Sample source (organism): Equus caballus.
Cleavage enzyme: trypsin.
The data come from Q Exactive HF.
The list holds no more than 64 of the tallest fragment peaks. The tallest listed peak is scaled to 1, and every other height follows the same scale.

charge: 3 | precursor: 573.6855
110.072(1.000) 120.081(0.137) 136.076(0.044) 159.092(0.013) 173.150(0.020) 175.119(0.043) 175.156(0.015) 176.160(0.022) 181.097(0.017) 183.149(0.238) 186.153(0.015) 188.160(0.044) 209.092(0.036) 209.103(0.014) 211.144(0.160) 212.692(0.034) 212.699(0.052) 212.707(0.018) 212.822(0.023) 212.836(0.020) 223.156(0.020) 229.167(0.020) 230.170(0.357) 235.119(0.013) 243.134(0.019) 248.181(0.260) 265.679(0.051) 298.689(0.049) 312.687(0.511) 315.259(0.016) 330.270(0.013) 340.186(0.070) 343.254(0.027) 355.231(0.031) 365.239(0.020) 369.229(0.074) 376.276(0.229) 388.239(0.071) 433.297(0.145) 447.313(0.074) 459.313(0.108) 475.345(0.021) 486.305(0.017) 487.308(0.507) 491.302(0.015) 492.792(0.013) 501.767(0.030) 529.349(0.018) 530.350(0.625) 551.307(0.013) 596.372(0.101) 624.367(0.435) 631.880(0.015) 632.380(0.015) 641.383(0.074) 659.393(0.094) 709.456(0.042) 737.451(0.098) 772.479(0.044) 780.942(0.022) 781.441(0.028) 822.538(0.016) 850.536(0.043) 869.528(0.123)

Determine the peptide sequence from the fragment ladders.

Precursor at m/z 573.6855 and 3+, hence neutral mass 1718.035 Da.

Beginning at water plus a proton (19.018), read the y ions from the C-terminus:
y1 376.276: +357.258 = K(+229.16)
y2 433.297: +57.021 = G
y3 530.350: +97.053 = P
y4 659.393: +129.043 = E
y5 772.479: +113.086 = L/I
y6 869.528: +97.049 = P
The last y ion falls 849.51 short of MH+, which corresponds to an unresolved gap

b series (read from the N-terminus; start 1.007, a proton):
b2 388.239: +387.232 = a gap (could be A + S, or G + T, after taking off the terminal +229.16, in either order)
b3 487.308: +99.069 = V
b4 624.367: +137.059 = H
b5 737.451: +113.084 = L/I
b6 850.536: +113.085 = L/I

Sequence with mass gaps: [387.232]VHLLPLEPGK[TMT6plex]. I and L are not distinguished.

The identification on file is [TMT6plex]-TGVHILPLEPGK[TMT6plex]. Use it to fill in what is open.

387.232 = [TMT6plex]-TG (calculated 387.232)
The peptide's calculated mass is 1718.050 Da.

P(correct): 99%
Ions assigned: 376.28 [y_1 +K[TMT6plex]] | 433.30 [y_2 +G] | 530.35 [y_3 +P] | 265.68 [y_3^2] | 659.39 [y_4 +E] | 772.48 [y_5 +L] | 869.53 [y_6 +P] | 388.24 [b_2 +[TMT6plex]-TG] | 487.31 [b_3 +V] | 624.37 [b_4 +H] | 312.69 [b_4^2] | 737.45 [b_5 +I] | 369.23 [b_5^2] | 850.54 [b_6 +L] | 641.38 [y_4-H2O] | 459.31 [a_3] | 596.37 [a_4] | 709.46 [a_5] | 822.54 [a_6] | 183.15 [int. LP-CO] | 211.14 [int. LP] | 243.13 [int. LE] | 340.19 [int. PLE] | 110.07 [H immonium] | 230.17 [whole tag]